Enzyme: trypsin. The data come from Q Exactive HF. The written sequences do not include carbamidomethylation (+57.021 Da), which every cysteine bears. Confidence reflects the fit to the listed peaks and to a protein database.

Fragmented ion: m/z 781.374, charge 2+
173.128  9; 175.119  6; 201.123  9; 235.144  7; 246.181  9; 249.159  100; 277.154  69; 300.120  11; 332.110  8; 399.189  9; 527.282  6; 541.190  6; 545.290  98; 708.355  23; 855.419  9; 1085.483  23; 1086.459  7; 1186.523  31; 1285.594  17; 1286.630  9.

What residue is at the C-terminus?
Lysine (K)

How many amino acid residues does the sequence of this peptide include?
The peptide has 13 residues.

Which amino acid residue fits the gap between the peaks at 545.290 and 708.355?
Difference 163.065, in line with tyrosine (Y) (residue mass 163.063).

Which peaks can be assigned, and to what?
173.128  int. VT-CO
201.123  int. VT
246.181  y2
249.159  a2
277.154  b2
300.120  int. PSD
332.110  int. TDD
399.189  int. PSDV
527.282  y5-H2O
541.190  int. DDFY
545.290  y5
708.355  y6
855.419  y7
1085.483  y9
1186.523  y10
1285.594  y11

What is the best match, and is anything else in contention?
1. LYVTDDFYPSDVK (prob. 0.99)

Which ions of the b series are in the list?
b2.

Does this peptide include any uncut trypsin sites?
No, none.

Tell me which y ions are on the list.
y2, y5, y6, y7, y9, y10 and y11.